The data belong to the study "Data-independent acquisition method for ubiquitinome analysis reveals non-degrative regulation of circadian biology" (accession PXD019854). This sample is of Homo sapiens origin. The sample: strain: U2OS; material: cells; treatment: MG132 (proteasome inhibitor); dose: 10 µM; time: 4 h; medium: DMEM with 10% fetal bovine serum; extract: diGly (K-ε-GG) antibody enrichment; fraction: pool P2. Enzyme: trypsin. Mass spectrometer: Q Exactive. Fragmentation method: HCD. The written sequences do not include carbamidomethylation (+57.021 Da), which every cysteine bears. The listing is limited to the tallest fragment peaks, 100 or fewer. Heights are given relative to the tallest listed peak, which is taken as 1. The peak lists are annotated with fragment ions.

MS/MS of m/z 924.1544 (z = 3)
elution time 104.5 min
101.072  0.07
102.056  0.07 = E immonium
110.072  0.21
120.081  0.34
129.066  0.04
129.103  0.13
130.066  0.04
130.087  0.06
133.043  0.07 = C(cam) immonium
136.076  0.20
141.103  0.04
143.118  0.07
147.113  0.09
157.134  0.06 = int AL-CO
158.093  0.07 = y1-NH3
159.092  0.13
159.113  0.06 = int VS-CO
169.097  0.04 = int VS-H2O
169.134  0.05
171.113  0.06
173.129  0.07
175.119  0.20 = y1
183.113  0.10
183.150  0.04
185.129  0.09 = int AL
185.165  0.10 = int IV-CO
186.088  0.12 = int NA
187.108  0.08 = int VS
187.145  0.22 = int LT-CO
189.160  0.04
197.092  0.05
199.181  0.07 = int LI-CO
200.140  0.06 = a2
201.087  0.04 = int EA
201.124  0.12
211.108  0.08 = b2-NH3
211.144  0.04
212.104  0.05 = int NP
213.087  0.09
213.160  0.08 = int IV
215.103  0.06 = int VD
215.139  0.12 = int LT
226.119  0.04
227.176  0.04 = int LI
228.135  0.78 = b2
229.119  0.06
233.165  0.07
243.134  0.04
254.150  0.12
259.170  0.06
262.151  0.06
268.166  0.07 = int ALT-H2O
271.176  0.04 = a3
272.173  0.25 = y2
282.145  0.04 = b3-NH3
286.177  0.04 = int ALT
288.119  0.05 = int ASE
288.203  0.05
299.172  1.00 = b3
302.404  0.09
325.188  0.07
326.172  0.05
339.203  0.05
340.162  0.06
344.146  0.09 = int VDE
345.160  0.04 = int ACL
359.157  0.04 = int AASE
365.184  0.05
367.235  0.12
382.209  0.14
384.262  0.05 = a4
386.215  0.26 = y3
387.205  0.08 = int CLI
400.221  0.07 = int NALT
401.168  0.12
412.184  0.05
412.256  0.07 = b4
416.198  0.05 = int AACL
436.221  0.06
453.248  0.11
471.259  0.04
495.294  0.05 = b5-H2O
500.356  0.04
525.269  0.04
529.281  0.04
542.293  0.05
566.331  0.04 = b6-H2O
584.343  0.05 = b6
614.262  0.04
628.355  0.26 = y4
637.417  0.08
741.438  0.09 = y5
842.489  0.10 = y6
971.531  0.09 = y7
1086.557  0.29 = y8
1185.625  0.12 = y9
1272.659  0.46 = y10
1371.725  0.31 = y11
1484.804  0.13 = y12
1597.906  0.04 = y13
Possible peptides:
1. INALTAASEAACLIVSVDETIK[GG]NPR (0.99)
Modified residues: a diglycine remnant of ubiquitin on K22
Elemental formula: C117H200N34O41S
Monoisotopic mass: 2769.4331 Da
Mass error: +3.0 ppm
Backbone bonds with an ion: 17 of 24
Organism: Homo sapiens
Measured neutral mass: 2769.441 Da